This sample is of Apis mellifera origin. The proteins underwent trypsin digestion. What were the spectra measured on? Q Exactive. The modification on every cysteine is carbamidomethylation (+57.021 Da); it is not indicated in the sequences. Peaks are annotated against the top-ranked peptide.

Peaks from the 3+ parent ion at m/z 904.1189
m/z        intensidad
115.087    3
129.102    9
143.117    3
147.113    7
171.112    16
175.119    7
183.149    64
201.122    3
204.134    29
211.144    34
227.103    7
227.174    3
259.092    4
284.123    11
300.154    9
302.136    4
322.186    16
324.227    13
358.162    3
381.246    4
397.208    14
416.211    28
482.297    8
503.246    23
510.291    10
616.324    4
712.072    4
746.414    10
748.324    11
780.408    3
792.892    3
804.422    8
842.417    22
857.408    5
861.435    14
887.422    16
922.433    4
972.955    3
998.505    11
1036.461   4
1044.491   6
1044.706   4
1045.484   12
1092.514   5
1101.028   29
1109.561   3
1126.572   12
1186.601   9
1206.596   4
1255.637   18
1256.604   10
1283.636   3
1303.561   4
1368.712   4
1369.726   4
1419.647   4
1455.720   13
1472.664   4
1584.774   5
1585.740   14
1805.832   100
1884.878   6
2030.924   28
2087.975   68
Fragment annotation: 147.113 y1 +K, 204.134 y2 +G, 416.211 y4 +PD, 503.246 y5 +S, 616.324 y6 +I, 842.417 y8 +PE, 1255.637 y11 +EQR, 1368.712 y12 +I, 792.892 y14++ +ES, 857.408 y15++ +E, 2030.924 y18 +STE, 2087.975 y19 +G, 1044.491 y19++, 1101.028 y20++ +L, 171.112 b2 +IG, 300.154 b3 +E, 397.208 b4 +P, 510.291 b5 +I, 1126.572 b11, 1455.720 b14 +ESI, 1584.774 b15 +E, 129.102 y1-H2O, 302.136 y3-NH3, 1109.561 y10-NH3, 1092.514 y20-NH3++, 143.117 a2, 482.297 a5, 183.149 internal PI-CO, 201.122 internal SI, 211.144 internal PI, 227.103 internal EP, 227.174 internal IL, 259.092 internal EE, 284.123 internal GEP, 324.227 internal PIL, 381.246 internal PILG, 1369.726 y12 isotope
Peptide candidates: {"IGEPILGSTEEESIEQRPEISPDGK": "99%"}
PTMs: none; Formula: C115H188N30O45; Monoisotopic mass: 2709.3345 Da; Error: +0.1 ppm; Share of listed intensity explained: 65%; Protein: Microtubule-associated protein futsch (LOC725131, A0A7M7SP15); Precursor neutral mass: 2709.335 Da